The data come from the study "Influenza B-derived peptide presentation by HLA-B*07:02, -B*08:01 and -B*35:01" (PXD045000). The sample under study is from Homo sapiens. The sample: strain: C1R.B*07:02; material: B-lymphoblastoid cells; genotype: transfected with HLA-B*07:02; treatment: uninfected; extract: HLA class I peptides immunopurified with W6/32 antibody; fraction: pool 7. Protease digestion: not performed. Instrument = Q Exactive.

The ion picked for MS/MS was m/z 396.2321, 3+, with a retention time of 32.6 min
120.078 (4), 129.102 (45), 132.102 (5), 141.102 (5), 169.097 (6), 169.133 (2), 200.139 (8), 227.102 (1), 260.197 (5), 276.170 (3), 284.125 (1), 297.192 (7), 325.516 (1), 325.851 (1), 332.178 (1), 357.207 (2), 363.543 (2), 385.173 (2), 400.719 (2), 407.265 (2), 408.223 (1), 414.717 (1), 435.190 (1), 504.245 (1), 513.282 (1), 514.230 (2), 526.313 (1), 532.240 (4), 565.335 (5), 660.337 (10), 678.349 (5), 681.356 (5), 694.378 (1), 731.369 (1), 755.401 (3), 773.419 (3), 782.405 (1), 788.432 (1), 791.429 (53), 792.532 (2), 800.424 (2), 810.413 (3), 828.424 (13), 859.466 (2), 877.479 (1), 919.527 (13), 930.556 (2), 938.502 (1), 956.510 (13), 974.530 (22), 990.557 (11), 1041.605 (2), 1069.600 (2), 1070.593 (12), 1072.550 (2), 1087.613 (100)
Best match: VPAKPEGTFKL [99%]
Modified residues: none
Calculated mass: 1185.6758 Da
Cleavages seen: 9 of 10
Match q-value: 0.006
Protein match: Large ribosomal subunit protein bL27m (MRPL27, Q9P0M9)
Position in protein: 134-144
Organism: Homo sapiens
Measured neutral mass: 1185.674 Da
Assignments:
- y(10), 1087.613
- y(7), 791.429
- y(8), 919.527
- y(10)-NH3, 1070.593
- y(9), 990.557
- int. PEGTFK, 660.337
- int. AK, 200.139
- int. PAK, 297.192
- int. PA, 169.097
- y(1), 132.102
- y(2), 260.197
- int. PA-CO, 141.102
- y(5), 565.335
- int. PEGTF, 532.240
- F immonium, 120.078
- int. FK, 276.170
- y(7)-H2O, 773.419
- y(10)-H2O, 1069.600
- a(2), 169.133
- y(3), 407.265
- int. PEGT, 385.173
- y(6), 694.378
- int. PEG, 284.125
- int. PE, 227.102
- int. EGTF, 435.190